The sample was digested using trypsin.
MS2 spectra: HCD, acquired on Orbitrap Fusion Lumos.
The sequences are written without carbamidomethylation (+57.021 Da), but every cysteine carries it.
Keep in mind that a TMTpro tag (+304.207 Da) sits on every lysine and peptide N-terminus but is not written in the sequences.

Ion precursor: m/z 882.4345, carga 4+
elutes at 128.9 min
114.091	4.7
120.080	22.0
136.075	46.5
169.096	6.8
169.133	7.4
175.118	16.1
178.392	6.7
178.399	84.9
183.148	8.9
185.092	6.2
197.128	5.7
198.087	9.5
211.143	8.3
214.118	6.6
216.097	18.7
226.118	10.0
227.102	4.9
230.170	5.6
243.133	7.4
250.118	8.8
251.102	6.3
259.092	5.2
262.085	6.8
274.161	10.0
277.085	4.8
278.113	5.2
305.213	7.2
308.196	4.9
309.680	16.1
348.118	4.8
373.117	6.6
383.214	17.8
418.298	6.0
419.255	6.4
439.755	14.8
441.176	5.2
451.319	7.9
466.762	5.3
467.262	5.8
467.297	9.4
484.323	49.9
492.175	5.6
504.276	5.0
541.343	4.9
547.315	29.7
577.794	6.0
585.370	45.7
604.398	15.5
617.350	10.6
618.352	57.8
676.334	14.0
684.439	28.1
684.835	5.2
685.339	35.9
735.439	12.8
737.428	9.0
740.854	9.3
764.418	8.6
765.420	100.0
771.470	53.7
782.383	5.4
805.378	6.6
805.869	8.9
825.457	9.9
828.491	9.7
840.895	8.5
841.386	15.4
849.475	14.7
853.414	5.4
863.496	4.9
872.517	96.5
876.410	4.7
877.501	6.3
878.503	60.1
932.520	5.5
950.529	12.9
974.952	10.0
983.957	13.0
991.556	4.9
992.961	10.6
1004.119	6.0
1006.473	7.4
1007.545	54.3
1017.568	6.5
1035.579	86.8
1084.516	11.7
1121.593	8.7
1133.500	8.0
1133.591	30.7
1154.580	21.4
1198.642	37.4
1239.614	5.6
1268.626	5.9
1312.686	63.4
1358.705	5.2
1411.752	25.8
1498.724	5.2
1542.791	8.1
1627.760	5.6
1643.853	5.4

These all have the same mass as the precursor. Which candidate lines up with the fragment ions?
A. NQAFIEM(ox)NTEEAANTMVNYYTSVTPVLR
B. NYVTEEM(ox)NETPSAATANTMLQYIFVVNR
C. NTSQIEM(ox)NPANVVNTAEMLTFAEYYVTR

Option A, NQAFIEM(ox)NTEEAANTMVNYYTSVTPVLR. Ion matches (b and y): 22 for A, 2 for B and 2 for C.

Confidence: near certain
Peak identities: 120.080 imm(F), 136.075 imm(Y), 169.133 internal PV-CO, 175.118 y1, 197.128 internal PV, 198.087 internal NT-H2O, 214.118 internal VN, 216.097 internal NT, 243.133 internal IE, 250.118 internal NY-CO, 259.092 internal EE, 262.085 internal M(ox)N, 277.085 internal EM(ox), 278.113 internal NY, 305.213 whole tag, 419.255 b1, 441.176 internal NYY, 467.297 y4-NH3, 484.323 y4, 492.175 internal EM(ox)NT, 547.315 b2, 585.370 y5, 618.352 b3, 684.439 y6, 737.428 a4, 765.420 b4, 771.470 y7, 872.517 y8, 878.503 b5, 1007.545 b6, 1017.568 y9-H2O, 1035.579 y9, 1154.580 b7, 1198.642 y10, 1268.626 b8, 1312.686 y11, 1411.752 y12, 1498.724 b10, 1542.791 y13, 1627.760 b11, 1643.853 y14